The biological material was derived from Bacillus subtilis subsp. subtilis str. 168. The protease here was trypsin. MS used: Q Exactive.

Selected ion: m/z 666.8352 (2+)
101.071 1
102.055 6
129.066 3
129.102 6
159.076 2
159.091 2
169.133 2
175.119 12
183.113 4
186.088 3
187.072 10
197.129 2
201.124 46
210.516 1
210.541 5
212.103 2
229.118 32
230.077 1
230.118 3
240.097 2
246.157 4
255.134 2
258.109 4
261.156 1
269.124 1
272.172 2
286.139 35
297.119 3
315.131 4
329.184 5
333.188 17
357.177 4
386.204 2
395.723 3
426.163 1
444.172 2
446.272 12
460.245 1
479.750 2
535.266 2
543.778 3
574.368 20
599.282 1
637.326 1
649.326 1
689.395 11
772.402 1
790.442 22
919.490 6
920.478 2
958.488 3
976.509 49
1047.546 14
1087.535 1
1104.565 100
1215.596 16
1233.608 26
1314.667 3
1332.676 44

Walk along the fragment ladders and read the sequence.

The neutral mass of the precursor (m/z 666.8352, 2+) is 1331.656 Da.

For the y series, read from the C-terminus and start from water plus a proton (19.018):
y1 175.119: +156.101 = R
y2 246.157: +71.038 = A
y3 333.188: +87.031 = S
y4 446.272: +113.084 = L/I
y5 574.368: +128.096 = K
y6 689.395: +115.027 = D
y7 790.442: +101.047 = T
y8 919.490: +129.048 = E
y9 976.509: +57.019 = G
y10 1047.546: +71.037 = A
y11 1104.565: +57.019 = G
y12 1233.608: +129.043 = E
From: last y ion; to: whole peptide (MH+); difference: 99.06 = V

From the N-terminus, the b series, with one proton (1.007) as its origin:
b2 229.118: +228.111 = a mass that would fit D + L/I, or E + V, or M + P
b3 286.139: +57.021 = G
b4 357.177: +71.038 = A
b(n) 1087.535: +730.358 = a gap (residues unknown)
MH+ less water exceeds the last b ion by 227.12, corresponding to a mass that would fit L/I + N, or Q + V

The matching peptide is VEGAGETDKISAR; 1331.668 Da is its calculated mass. The steps do not tell L from I, so the letters chosen there are not shown by the ladders.

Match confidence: 90%
Fragment assignments: 175.119: y1; 246.157: y2; 333.188: y3; 446.272: y4; 574.368: y5; 689.395: y6; 790.442: y7; 395.723: y7^2; 919.490: y8; 460.245: y8^2; 976.509: y9; 1047.546: y10; 1104.565: y11; 1233.608: y12; 229.118: b2; 286.139: b3; 357.177: b4; 1087.535: b11; 958.488: y9-H2O; 479.750: y9-H2O^2; 543.778: y11-H2O^2; 1215.596: y12-H2O; 535.266: b11-H2O^2; 201.124: a2; 329.184: a4; 1332.676: precursor; 101.071: int. GA-CO; 129.066: int. GA; 159.076: int. SA; 186.088: int. GAG; 187.072: int. EG; 240.097: int. EGA-H2O; 258.109: int. EGA; 315.131: int. EGAG; 102.055: Imm-E